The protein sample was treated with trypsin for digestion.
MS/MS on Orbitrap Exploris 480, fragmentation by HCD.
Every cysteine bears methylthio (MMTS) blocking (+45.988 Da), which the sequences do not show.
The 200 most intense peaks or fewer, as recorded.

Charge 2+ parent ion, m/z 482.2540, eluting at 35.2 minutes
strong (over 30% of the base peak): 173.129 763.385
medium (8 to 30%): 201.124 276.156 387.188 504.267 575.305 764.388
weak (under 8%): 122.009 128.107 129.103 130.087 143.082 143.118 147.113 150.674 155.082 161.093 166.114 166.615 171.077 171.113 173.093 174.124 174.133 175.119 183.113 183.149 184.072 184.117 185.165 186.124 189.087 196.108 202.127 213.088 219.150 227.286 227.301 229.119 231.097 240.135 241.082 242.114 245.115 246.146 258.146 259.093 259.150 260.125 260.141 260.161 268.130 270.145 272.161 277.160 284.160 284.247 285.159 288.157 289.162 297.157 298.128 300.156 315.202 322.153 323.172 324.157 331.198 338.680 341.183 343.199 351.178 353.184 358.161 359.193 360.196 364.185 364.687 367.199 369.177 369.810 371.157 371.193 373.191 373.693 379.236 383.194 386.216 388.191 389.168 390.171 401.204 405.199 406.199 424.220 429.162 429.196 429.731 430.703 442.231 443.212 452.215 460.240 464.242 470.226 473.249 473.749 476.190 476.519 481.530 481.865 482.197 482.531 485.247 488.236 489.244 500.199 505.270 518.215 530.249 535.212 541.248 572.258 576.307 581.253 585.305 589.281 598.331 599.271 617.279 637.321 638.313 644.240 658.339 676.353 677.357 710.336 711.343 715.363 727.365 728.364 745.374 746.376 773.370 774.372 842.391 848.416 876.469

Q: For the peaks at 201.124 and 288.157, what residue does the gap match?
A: It works out to 87.033, which fits serine (S) (residue mass 87.032).

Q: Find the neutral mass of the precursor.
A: The expression (m/z − 1.00728) × 2 evaluates to 962.493 Da.

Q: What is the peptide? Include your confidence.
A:
  SLSTAVEEK (confidence 0.99)

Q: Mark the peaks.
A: 147.113: y1, 276.156: y2, 405.199: y3, 504.267: y4, 575.305: y5, 676.353: y6, 338.680: y6++, 763.385: y7, 876.469: y8, 201.124: b2, 288.157: b3, 460.240: b5, 129.103: y1-H2O, 130.087: y1-NH3, 258.146: y2-H2O, 387.188: y3-H2O, 658.339: y6-H2O, 745.374: y7-H2O, 373.191: y7-H2O++, 429.731: y8-H2O++, 183.113: b2-H2O, 270.145: b3-H2O, 371.193: b4-H2O, 442.231: b5-H2O, 173.129: a2, 260.161: a3, 473.249: precursor-H2O++, 143.118: int(AV-CO), 155.082: int(TA-H2O), 161.093: int(ST-CO), 171.077: int(ST-H2O), 171.113: int(AV), 173.093: int(TA), 189.087: int(ST), 229.119: int(VE), 231.097: int(EE-CO), 241.082: int(EE-H2O), 242.114: int(STA-H2O), 259.093: int(EE), 260.125: int(STA), 272.161: int(TAV), 300.156: int(AVE), 358.161: int(VEE), 359.193: int(STAV), 401.204: int(TAVE), 429.196: int(AVEE), 174.133: a2 M+1, 202.127: b2 M+1, 259.150: y2-H2O M+1, 277.160: y2 M+1, 289.162: b3 M+1, 360.196: int(STAV) M+1, 373.693: y7-H2O++ M+1, 388.191: y3-H2O M+1, 406.199: y3 M+1, 473.749: precursor-H2O++ M+1, 505.270: y4 M+1, 576.307: y5 M+1, 677.357: y6 M+1, 746.376: y7-H2O M+1, 764.388: y7 M+1

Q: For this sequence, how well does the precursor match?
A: Expected m/z 482.2533; deviation +1.5 ppm.